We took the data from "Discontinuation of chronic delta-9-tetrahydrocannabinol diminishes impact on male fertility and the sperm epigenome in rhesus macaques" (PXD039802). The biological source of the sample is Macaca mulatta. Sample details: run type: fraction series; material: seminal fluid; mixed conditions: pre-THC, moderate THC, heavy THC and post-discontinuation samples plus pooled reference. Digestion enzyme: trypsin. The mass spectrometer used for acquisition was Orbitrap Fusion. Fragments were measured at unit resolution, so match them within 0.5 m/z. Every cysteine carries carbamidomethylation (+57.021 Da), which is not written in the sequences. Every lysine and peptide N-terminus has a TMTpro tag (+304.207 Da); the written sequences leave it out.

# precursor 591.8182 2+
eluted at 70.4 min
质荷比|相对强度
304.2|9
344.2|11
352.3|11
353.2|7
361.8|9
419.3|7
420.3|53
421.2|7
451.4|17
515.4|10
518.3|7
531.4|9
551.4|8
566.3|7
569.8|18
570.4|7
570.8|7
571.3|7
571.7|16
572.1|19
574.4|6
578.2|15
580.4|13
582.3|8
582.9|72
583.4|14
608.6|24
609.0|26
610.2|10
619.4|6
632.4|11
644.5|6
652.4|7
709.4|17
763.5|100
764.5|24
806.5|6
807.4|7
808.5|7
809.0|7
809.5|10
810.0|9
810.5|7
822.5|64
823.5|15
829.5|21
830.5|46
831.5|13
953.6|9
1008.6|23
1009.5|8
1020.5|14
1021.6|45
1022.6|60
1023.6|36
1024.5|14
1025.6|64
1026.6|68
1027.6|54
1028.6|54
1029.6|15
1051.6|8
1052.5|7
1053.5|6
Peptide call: DMTGIWR (almost certain)
Modifications: only the fixed ones | Share of listed intensity explained: 32% | Cleavages seen: 6 of 6 | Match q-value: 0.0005 | Order not fixed by the main ion series: none
Ion assignments:
420.3 b1
421.2 b1+i
531.4 y4
551.4 b2
582.9 prec-H2O²⁺
632.4 y5
652.4 b3
709.4 b4
763.5 y6
764.5 y6+i
822.5 b5
823.5 b5+i
1008.6 b6
1009.5 b6+i